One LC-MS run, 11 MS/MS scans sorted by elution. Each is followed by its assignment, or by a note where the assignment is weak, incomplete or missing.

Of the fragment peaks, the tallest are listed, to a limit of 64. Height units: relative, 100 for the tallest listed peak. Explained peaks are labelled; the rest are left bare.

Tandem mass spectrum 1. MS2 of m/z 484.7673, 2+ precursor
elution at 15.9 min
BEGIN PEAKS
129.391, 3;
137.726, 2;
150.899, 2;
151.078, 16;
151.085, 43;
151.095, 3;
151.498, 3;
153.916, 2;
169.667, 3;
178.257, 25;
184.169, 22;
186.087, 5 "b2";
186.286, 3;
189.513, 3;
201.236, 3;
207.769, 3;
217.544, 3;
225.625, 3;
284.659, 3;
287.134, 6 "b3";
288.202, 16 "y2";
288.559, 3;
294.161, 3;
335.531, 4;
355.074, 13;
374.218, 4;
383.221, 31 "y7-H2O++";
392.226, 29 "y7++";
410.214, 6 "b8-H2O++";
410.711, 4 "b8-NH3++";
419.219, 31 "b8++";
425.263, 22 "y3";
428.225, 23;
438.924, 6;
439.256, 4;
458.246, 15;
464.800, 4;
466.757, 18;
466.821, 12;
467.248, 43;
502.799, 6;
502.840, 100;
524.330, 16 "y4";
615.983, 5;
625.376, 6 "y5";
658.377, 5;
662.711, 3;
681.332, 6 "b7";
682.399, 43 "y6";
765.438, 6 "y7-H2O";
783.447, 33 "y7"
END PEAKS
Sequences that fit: {"GQTGTVHRI": 0.99}
Bonds covered: 7 of 8; Measured neutral mass: 967.520 Da

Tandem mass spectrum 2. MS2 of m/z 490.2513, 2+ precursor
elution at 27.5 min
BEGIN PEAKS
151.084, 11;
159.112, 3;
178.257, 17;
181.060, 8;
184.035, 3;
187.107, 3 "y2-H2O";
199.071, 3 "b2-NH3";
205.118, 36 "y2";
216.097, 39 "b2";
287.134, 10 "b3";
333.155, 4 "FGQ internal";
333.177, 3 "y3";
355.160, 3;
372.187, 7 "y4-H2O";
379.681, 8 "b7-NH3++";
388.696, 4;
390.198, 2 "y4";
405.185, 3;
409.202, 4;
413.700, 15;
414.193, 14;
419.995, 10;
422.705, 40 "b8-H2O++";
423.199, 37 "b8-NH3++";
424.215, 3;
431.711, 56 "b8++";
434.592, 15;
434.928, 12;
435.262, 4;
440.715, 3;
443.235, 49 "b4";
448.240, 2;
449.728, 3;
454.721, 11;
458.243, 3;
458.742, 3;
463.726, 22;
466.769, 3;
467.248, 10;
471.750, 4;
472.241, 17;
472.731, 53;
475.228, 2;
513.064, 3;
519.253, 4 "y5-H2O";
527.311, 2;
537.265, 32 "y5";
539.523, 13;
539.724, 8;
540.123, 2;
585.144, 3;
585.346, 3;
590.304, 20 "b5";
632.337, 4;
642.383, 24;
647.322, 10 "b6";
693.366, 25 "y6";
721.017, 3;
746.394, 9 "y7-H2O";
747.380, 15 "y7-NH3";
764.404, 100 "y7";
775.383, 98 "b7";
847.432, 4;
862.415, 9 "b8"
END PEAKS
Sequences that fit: {"SQARFGQSV": 0.99}
Bonds covered: 7 of 8; Measured neutral mass: 978.488 Da

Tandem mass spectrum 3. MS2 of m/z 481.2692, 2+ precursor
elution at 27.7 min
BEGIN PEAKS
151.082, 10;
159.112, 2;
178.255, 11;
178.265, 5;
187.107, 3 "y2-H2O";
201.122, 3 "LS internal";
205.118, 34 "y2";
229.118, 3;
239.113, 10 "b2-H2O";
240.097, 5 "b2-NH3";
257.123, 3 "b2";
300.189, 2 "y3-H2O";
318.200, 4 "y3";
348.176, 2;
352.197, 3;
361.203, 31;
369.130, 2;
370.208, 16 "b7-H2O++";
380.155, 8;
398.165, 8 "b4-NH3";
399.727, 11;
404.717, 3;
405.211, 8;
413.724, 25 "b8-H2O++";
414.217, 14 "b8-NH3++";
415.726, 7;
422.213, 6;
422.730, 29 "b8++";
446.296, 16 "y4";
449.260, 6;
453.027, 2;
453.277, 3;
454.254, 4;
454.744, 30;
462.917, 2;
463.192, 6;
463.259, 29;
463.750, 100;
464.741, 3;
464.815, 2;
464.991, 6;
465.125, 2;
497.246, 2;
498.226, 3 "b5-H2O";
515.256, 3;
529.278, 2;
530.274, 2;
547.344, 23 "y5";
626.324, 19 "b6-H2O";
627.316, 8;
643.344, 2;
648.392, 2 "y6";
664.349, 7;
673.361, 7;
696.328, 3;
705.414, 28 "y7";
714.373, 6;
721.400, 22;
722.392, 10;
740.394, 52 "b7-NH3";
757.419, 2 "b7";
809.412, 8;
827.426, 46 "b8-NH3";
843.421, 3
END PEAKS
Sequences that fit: {"QQGTTKLSV": 0.99}
Bonds covered: 7 of 8; Measured neutral mass: 960.524 Da

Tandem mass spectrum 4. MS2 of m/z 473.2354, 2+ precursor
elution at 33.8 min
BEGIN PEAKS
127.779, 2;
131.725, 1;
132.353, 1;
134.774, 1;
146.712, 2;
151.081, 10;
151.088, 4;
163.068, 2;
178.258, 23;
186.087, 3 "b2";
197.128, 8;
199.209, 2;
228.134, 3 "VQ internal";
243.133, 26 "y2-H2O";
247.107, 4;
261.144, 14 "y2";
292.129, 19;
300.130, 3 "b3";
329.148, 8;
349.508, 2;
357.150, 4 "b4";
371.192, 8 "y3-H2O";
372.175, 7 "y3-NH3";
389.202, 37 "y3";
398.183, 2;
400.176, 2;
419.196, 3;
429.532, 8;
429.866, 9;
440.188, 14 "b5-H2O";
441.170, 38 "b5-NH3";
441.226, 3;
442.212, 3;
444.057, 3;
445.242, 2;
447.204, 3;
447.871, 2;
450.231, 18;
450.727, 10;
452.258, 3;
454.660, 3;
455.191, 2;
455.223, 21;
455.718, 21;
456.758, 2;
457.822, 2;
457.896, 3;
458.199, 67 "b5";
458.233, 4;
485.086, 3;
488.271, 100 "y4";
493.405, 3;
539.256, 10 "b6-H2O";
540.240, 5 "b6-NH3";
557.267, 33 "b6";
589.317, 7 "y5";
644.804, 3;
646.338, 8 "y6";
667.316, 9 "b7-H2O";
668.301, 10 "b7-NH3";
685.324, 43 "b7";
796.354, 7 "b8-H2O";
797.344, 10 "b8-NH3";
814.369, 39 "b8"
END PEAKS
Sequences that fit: {"GQNGTVQEI": 0.98}
Bonds covered: 7 of 8; Measured neutral mass: 944.456 Da

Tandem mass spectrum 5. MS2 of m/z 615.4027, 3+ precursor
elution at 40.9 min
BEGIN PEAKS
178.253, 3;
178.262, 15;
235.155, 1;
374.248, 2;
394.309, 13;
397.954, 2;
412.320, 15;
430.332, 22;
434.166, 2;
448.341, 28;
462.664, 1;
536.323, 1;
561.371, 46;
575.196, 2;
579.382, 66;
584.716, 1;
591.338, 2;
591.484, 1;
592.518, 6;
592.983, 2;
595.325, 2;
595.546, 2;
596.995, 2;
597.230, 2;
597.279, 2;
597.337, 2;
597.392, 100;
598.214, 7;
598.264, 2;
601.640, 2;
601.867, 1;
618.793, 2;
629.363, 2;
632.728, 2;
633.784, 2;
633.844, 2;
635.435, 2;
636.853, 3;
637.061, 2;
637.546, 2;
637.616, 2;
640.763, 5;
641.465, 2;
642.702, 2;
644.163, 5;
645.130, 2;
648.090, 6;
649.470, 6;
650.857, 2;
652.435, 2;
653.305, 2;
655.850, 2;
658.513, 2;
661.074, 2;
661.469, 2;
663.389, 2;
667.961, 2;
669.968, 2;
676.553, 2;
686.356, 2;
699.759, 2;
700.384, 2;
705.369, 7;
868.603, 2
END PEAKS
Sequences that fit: not identified
Measured neutral mass: 1843.186 Da

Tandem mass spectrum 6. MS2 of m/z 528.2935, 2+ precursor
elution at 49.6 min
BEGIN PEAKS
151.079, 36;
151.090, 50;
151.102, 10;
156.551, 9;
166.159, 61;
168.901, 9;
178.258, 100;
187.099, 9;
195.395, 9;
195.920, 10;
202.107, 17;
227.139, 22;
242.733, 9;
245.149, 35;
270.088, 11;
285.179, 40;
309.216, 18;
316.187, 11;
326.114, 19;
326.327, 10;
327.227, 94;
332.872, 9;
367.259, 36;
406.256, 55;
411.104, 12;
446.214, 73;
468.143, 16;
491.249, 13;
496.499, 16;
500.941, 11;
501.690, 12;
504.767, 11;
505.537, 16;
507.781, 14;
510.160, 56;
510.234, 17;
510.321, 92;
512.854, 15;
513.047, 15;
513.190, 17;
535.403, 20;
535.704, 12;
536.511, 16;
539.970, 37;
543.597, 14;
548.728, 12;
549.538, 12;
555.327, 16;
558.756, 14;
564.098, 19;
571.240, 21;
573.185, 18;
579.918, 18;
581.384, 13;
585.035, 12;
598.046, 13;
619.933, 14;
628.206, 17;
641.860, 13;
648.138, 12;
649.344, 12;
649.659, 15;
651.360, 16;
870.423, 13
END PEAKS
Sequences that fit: no confident match
Measured neutral mass: 1054.572 Da

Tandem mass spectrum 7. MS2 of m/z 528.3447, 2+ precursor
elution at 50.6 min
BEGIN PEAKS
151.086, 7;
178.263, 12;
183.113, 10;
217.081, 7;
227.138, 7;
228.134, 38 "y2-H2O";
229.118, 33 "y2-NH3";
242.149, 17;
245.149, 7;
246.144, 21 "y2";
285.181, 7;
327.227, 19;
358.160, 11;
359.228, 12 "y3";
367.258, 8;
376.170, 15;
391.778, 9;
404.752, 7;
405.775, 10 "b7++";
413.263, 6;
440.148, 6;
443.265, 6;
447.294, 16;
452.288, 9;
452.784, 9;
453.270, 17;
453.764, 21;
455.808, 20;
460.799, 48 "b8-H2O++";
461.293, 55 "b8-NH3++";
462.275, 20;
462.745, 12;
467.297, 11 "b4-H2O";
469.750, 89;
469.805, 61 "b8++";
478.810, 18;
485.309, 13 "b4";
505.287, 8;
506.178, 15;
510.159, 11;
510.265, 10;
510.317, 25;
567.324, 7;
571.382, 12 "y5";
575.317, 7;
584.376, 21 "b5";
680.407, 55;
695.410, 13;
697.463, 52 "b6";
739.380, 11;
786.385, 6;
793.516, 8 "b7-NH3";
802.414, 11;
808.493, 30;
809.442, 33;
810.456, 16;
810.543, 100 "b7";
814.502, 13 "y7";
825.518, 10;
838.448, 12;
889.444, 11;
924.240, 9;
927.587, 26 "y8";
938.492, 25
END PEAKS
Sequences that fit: {"KLKDVLLQV": 0.99}
Bonds covered: 7 of 8; Measured neutral mass: 1054.675 Da

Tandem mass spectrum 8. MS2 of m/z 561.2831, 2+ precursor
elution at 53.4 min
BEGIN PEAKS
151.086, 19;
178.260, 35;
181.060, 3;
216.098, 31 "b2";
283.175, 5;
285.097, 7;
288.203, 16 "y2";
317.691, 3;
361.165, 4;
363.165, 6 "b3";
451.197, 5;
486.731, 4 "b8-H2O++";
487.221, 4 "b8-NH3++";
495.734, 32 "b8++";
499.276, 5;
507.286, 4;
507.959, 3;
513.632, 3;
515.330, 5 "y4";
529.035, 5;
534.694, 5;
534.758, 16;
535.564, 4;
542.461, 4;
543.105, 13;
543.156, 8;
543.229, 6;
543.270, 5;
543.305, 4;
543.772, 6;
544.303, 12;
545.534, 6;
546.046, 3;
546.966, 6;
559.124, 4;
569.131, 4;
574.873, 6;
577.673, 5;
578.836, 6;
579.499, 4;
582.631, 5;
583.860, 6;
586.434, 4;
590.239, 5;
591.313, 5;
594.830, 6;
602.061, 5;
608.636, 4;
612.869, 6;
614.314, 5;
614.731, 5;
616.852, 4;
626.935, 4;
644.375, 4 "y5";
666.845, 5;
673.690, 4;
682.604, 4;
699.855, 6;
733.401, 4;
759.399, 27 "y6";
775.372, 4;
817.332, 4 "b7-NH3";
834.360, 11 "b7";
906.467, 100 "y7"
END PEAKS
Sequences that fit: {"SQFDENIRI": 0.99}
Bonds covered: 6 of 8; Measured neutral mass: 1120.552 Da

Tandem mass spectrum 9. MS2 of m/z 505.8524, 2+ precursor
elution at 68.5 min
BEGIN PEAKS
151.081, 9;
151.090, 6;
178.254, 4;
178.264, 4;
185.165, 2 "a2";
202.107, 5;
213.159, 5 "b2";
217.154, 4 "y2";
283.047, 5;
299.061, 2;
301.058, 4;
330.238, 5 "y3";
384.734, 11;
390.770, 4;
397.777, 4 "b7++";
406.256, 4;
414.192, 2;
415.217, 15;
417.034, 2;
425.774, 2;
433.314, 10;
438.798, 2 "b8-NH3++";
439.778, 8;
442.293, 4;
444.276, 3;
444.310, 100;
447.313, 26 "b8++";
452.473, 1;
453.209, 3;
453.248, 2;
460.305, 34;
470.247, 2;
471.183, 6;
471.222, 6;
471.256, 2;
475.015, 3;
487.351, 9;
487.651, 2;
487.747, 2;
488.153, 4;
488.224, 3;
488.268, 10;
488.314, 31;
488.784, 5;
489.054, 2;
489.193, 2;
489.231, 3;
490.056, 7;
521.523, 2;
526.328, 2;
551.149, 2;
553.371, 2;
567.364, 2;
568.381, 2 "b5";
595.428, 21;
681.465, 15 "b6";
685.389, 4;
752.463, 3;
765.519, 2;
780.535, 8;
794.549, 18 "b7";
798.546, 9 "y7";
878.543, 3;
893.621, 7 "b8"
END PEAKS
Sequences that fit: {"VIKNLILVV": 0.99}
Bonds covered: 5 of 8; Measured neutral mass: 1009.690 Da

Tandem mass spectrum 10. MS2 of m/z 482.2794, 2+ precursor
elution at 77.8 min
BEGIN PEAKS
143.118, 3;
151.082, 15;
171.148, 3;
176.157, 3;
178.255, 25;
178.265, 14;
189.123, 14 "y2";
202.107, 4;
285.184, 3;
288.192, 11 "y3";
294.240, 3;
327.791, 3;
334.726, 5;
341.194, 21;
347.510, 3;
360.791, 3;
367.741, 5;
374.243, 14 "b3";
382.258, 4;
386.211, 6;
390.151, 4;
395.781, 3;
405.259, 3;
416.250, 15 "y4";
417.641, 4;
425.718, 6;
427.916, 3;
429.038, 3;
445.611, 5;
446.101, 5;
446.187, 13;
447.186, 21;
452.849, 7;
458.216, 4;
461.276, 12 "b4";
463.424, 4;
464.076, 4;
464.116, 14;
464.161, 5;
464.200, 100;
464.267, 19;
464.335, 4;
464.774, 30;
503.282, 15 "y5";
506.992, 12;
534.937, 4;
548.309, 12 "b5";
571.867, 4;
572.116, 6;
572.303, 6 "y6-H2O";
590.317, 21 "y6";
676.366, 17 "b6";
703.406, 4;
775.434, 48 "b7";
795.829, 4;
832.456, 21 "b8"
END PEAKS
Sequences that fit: {"FLLSSQVGL": 0.99}
Bonds covered: 6 of 8; Measured neutral mass: 962.544 Da

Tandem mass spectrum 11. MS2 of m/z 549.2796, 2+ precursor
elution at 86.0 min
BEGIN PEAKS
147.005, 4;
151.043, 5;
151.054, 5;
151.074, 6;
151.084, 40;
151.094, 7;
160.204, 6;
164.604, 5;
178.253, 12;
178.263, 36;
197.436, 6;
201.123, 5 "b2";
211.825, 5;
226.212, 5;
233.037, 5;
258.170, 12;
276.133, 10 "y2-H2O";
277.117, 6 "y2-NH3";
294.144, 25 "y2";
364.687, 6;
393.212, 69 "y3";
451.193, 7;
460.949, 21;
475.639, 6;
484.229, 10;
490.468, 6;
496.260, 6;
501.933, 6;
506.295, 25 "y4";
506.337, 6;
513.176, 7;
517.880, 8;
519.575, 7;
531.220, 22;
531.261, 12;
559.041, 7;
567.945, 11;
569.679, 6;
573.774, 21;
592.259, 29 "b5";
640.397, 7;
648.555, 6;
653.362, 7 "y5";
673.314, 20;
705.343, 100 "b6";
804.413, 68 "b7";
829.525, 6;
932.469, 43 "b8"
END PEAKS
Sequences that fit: {"ISDEFLVQF": 0.99}
Bonds covered: 6 of 8; Measured neutral mass: 1096.545 Da

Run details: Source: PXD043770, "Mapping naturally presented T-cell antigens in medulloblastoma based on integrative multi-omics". This sample is of Homo sapiens origin. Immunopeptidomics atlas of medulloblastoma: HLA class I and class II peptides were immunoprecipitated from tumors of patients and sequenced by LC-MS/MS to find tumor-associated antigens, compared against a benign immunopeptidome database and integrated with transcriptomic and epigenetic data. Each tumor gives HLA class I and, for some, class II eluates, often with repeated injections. The sample: material: brain tumor tissue; clinical group: medulloblastoma; extract: HLA class I immunoprecipitation (W6/32). Data were acquired on peptides that had not been treated with a protease. The spectra come from Orbitrap Fusion Lumos, and fragmentation was by CID.